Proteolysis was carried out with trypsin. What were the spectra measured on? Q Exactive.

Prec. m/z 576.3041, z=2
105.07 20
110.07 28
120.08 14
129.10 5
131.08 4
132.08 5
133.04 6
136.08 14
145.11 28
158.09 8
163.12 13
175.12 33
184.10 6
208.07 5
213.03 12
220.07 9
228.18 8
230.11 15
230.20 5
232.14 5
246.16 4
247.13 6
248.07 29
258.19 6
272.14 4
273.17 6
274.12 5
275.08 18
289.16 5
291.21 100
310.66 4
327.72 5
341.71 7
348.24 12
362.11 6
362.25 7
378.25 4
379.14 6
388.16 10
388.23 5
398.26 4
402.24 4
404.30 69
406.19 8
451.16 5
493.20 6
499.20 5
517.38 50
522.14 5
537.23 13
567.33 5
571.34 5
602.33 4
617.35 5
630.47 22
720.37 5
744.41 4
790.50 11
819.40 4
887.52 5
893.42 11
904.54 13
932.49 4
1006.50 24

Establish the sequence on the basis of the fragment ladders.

The neutral mass of the precursor (m/z 576.3041, 2+) is 1150.594 Da.

From the C-terminus, the y series, with water plus one proton (19.018) as its origin:
y1 291.21: +272.19 = K(+144.10)
y2 404.30: +113.09 = L/I
y3 517.38: +113.08 = L/I
y4 630.47: +113.09 = L/I
y5 790.50: +160.03 = C(+57.02)
y6 904.54: +114.04 = N
From the last y ion to the intact peptide (MH+): 247.06 = a gap consistent with C(+57.02) + S

Reading from the N-terminal end, the b series starts at a proton (1.007):
b2 248.07: +247.06 = a gap consistent with C(+57.02) + S
b3 362.11: +114.04 = N
b4 522.14: +160.03 = C(+57.02)

That gives [gap 247.06]NC(cam)LLLK(itraq4); these steps do not settle the rest. Any L could be I.

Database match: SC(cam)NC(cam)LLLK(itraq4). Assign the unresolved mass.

247.06 = SC(cam) (calculated 247.063)
The peptide's calculated mass is 1150.596 Da.

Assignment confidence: 99%
Peak identities:
- immonium C(cam), 133.04
- intact tag, 145.11
- a2, 220.07
- b2, 248.07
- internal C(cam)L, 274.12
- internal C(cam)N, 275.08
- y1, 291.21
- b3, 362.11
- internal NC(cam)L, 388.16
- y2, 404.30
- y3, 517.38
- b4, 522.14
- y4, 630.47
- y5, 790.50
- y6, 904.54